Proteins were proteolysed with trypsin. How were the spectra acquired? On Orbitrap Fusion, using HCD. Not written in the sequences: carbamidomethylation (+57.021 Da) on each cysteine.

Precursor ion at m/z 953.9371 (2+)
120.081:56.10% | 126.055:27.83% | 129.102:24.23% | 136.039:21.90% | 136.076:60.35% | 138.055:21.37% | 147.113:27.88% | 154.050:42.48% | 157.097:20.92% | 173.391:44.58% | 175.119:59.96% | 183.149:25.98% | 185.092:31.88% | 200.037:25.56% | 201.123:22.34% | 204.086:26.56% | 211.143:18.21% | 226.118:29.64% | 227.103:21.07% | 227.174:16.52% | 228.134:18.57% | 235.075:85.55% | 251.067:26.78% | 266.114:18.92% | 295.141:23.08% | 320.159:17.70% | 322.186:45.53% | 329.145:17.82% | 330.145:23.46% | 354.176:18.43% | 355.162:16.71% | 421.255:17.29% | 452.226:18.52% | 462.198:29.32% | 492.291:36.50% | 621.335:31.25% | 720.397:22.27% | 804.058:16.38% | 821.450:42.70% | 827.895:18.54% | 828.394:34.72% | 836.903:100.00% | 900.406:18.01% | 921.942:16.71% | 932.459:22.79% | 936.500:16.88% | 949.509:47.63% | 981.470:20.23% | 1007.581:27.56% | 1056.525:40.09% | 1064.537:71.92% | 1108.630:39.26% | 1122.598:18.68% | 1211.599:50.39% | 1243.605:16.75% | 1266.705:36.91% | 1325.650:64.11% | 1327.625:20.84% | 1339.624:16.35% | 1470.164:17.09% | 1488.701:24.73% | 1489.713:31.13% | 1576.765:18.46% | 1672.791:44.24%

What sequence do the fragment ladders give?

The precursor m/z of 953.9371 at charge 2+ translates to a neutral mass of 1905.860 Da.

y ladder as read from the C-terminus, with water plus a proton (19.018) as the base:
y1 175.119: +156.101 = R
y2 322.186: +147.067 = F
y3 421.255: +99.069 = V
y4 492.291: +71.036 = A
y5 621.335: +129.044 = E
y6 720.397: +99.062 = V
y7 821.450: +101.053 = T
y8 949.509: +128.059 = Q
y9 1064.537: +115.028 = D
y10 1211.599: +147.062 = F
y11 1325.650: +114.051 = N
y12 1488.701: +163.051 = Y
y14 1672.791: +184.090 = maybe P + S; order not shown
From the last y ion up to MH+: 234.08 = maybe M(+15.99) + S; order not shown

Sequence with mass gaps: <234.08><184.090>YNFDQTVEAVFR.

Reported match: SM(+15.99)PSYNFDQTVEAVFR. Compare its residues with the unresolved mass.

234.08 = SM(+15.99) (calculated 234.067)
184.090 = PS (calculated 184.085)
The whole peptide comes to 1905.857 Da, against 1905.860 measured.

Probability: 99%
Fragment ions: 120.081 immonium F; 136.076 immonium Y; 157.097 internal-PS-CO; 175.119 y1; 185.092 internal-PS; 201.123 internal-TV; 235.075 b2; 322.186 y2; 355.162 b4-CH4SO; 421.255 y3; 462.198 internal-PSYN; 492.291 y4; 621.335 y5; 720.397 y6; 821.450 y7; 827.895 y14-H2O²⁺; 828.394 y14-NH3²⁺; 836.903 y14²⁺; 949.509 y8; 1064.537 y9; 1211.599 y10; 1325.650 y11; 1488.701 y12; 1489.713 y12+i; 1672.791 y14